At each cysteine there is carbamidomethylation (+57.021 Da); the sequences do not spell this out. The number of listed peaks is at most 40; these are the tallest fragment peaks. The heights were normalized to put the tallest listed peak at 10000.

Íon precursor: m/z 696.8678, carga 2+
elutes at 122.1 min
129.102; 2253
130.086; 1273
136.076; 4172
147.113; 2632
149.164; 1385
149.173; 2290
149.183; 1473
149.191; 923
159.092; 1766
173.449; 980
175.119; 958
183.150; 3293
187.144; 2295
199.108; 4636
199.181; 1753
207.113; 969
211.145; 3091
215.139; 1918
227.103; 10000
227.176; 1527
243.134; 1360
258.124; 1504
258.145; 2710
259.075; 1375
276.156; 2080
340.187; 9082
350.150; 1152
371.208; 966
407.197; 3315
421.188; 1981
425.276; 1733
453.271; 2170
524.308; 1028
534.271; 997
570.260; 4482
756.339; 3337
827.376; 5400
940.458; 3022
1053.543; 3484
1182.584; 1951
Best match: LPELLAWYMEK 0.99
Modifications: none; Calculated monoisotopic mass: 1391.7159 Da; Error: +3.7 ppm; Backbone bonds with an ion: 9 of 10; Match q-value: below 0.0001; Protein match: arsenite-transporting ATPase (HMPREF0397_1651, D5REL6); Residues: 145-155; Precursor neutral mass: 1391.721 Da; Order taken from the database: L1-P2
Peak assignments:
  129.102 y(1)-H2O
  130.086 y(1)-NH3
  136.076 Imm-Y
  147.113 y(1)
  159.092 Imm-W
  183.150 a(2)
  199.108 int. PE-CO
  199.181 int. LL-CO
  211.145 b(2)
  215.139 int. EL-CO
  227.103 int. PE
  227.176 int. LL
  243.134 int. EL
  258.124 int. AW
  258.145 y(2)-H2O
  276.156 y(2)
  340.187 b(3)
  350.150 int. WY
  371.208 int. LAW
  407.197 y(3)
  421.188 int. AWY
  425.276 a(4)
  453.271 b(4)
  524.308 int. PELLA
  534.271 int. LAWY
  570.260 y(4)
  756.339 y(5)
  827.376 y(6)
  940.458 y(7)
  1053.543 y(8)
  1182.584 y(9)

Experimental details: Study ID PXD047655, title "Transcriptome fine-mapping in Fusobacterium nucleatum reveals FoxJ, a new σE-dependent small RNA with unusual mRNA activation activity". The sample comes from Fusobacterium nucleatum subsp. nucleatum ATCC 23726. Sample conditions: strain: ATCC 23726; material: cells; genome: NZ_CP028109.1. The proteins were cleaved with trypsin. Measured on Orbitrap Fusion (HCD).